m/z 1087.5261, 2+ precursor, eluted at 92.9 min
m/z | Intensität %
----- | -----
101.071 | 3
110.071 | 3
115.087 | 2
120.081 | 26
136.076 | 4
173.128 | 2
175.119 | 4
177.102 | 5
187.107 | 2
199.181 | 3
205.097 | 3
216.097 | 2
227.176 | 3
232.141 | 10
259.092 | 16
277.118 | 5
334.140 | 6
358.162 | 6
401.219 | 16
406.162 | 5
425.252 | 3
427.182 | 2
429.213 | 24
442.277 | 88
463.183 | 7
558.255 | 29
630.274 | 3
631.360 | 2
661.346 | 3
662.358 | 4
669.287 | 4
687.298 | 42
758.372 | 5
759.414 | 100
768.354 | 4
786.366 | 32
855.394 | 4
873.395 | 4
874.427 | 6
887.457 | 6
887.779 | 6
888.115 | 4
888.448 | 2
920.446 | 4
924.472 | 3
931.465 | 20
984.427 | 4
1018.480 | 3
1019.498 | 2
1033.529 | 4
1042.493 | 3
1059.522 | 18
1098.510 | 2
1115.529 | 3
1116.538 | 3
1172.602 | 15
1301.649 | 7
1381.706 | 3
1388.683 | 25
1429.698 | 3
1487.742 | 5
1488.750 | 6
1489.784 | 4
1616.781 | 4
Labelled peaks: 175.12 y1 +R, 232.14 y2 +G, 442.28 y4 +PL, 662.36 y6 +GY, 759.41 y7 +P, 931.47 y9 +GD, 1059.52 y10 +Q, 1172.60 y11 +L, 1301.65 y12 +E, 1388.68 y13 +S, 1487.74 y14 +V, 1616.78 y15 +E, 429.21 b4, 558.26 b5 +E, 687.30 b6 +E, 786.37 b7 +V, 873.40 b8 +S, 1115.53 b10 +EL, 425.25 y4-NH3, 1042.49 y10-NH3, 669.29 b6-H2O, 768.35 b7-H2O, 855.39 b8-H2O, 984.43 b9-H2O, 1098.51 b10-NH3, 401.22 a4, 758.37 a7, 177.10 GF-CO internal, 187.11 VS internal, 205.10 GF internal, 259.09 EE internal, 277.12 FE internal, 334.14 GFE internal, 358.16 EEV internal, 406.16 FEE internal, 463.18 GFEE internal, 101.07 Q immonium, 120.08 F immonium, 136.08 Y immonium, 1116.54 b10 M+1, 1488.75 y14 M+1
Plausible peptides:
1. (-17.03)-QLGFEEVSELQGDPGYPLGR | 99%
Modifications: cyclisation to pyroglutamate on the N-terminus; Molecular formula: C97H144N24O33; Calculated monoisotopic mass: 2173.0328 Da; Precursor error: +2.2 ppm; Source protein: Integrin alpha-L (ITGAL, P20701); Position in protein: 501-520; Organism: Homo sapiens; Precursor neutral mass: 2173.038 Da

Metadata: The sample originates from Homo sapiens. Recorded for this sample: extract: whole proteome; method: triplex SILAC (light/medium/heavy), basic reversed-phase fractionation, Q Exactive; silac mix: light DMSO, medium lenalidomide 1 uM, heavy lenalidomide 10 uM; fraction: 02. The enzyme used for digestion was trypsin. Precursor fragmentation: HCD.